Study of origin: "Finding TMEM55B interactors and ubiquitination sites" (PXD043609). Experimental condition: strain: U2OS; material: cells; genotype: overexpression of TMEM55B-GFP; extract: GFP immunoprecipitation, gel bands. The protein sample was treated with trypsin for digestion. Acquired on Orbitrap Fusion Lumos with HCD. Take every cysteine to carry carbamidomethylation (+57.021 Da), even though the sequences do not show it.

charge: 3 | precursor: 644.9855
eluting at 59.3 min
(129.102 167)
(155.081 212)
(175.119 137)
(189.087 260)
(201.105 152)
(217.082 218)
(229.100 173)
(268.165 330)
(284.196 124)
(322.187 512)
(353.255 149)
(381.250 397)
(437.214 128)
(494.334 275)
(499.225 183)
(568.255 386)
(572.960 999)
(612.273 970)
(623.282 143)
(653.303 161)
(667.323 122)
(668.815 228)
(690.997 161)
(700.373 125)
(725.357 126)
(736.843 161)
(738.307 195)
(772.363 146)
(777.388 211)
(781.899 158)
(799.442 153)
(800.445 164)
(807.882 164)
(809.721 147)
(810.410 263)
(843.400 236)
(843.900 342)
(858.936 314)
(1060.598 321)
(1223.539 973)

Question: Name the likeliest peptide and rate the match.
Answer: SEPGLLIPEMKDTSMER [confident]

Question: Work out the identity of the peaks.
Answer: 175.119 (y1), 623.282 (y5), 738.307 (y6), 499.225 (y8++), 1223.539 (y10), 612.273 (y10++), 668.815 (y11++), 725.357 (y12++), 781.899 (y13++), 810.410 (y14++), 858.936 (y15++), 572.960 (y15+++), 217.082 (b2), 189.087 (a2), 268.165 (internal PGL), 284.196 (internal GLL), 381.250 (internal PGLL), 494.334 (internal PGLLI)